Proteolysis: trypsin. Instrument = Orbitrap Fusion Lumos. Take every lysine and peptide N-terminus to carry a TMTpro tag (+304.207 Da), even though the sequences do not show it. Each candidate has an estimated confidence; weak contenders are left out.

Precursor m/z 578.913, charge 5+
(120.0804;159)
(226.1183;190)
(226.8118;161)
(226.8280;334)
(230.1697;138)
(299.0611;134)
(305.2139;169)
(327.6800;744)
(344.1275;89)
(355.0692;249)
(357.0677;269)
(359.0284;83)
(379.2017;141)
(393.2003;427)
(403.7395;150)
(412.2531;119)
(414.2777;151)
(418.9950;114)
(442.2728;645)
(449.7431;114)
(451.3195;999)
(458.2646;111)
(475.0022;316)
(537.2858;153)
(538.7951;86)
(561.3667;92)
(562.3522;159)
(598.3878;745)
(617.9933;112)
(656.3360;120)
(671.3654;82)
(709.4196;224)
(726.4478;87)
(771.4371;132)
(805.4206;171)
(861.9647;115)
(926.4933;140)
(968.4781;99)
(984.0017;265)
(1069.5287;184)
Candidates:
  HPDMLTSVRPNGLEDTPQFK 99%
PTMs: only the fixed ones | Molecular formula: C115[13C]14H206N30[15N]4O38S | Calculated monoisotopic mass: 2889.5304 Da
Annotation: y1 = 451.32 | y2 = 598.39 | y3 = 726.45 | y4^2 = 412.25 | b1 = 442.27 | b3^2 = 327.68 | b4^2 = 393.20 | b5^2 = 449.74 | b9^2 = 671.37 | b12^2 = 805.42 | b12^3 = 537.29 | b13^2 = 861.96 | b14^2 = 926.49 | b14^3 = 617.99 | b15^2 = 984.00 | b15^3 = 656.34 | y3-NH3 = 709.42 | y4-NH3^2 = 403.74 | a1 = 414.28 | internal PQ = 226.12 | internal PDM = 344.13 | immonium F = 120.08 | intact tag = 305.21